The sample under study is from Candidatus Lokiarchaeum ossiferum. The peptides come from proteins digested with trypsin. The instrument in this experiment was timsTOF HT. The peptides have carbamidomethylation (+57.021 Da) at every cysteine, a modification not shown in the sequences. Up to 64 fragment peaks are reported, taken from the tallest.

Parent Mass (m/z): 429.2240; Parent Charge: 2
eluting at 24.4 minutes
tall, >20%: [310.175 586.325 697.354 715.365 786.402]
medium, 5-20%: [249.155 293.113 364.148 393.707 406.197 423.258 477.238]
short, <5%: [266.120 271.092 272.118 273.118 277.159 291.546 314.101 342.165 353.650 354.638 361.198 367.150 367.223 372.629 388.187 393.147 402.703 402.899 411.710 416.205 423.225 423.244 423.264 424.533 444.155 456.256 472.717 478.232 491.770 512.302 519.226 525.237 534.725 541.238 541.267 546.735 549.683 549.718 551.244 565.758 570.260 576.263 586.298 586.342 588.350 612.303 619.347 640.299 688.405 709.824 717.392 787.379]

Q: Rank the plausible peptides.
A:
- AAEYIYK [0.99]

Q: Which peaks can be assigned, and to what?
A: internal EY at 293.113 | y2+ at 310.175 | internal AEY at 364.148 | internal EYI-H2O at 388.187 | y6++ at 393.707 | internal EYI at 406.197 | y3+ at 423.258 | y4+ at 586.325 | y5-H2O+ at 697.354 | y5+ at 715.365 | y6+ at 786.402